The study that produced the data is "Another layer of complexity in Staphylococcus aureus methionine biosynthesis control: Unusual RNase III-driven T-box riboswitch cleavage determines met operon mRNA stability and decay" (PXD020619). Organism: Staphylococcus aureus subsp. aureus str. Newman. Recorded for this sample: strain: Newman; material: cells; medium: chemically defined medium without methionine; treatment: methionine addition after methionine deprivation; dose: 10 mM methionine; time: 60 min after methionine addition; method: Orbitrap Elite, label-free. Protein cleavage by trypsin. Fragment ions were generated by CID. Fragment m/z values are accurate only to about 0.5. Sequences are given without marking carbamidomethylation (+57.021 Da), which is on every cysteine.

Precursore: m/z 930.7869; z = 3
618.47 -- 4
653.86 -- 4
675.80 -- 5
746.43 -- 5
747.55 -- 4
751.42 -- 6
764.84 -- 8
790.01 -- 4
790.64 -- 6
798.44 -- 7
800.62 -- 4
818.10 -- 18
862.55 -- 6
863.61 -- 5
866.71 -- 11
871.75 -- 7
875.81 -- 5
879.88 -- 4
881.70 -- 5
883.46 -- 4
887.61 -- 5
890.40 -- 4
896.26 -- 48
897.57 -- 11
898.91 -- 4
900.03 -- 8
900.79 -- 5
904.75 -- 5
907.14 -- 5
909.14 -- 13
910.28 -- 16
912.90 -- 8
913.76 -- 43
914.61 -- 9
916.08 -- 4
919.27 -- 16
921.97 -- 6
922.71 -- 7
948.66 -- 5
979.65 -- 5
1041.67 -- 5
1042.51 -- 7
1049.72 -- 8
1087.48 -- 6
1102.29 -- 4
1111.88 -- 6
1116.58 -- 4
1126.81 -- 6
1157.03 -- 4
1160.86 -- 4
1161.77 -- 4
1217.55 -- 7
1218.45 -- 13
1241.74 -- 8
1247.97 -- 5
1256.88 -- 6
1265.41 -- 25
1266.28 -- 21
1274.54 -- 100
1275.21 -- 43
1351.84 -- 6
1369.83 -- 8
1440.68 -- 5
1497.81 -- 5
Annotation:
* 618.47 = y5
* 1049.72 = y9
* 1440.68 = y12 +DEM(ox)
* 1041.67 = b10
* 921.97 = b17 2+
* 1217.55 = b22 2+
* 1274.54 = b23 2+ +I
* 818.10 = y14-H2O 2+
* 866.71 = y15-H2O 2+
* 746.43 = b8-H2O
* 912.90 = b17-H2O 2+
What it could be:
* GIGASLQHYNPLVDEM(ox)TSNEFNIPK: probable, 90%
Mods: oxidation on M16; Precursor error: +2.1 ppm; Share of listed intensity explained: 27%; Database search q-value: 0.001; Protein match: Uncharacterized protein (NWMN_1941, A0A0H3K9I0); Precursor neutral mass: 2789.339 Da; Order not fixed by the main ion series: G1-N10, P11-V13, D14-M16, S18-E20, F21-N22, P24-K25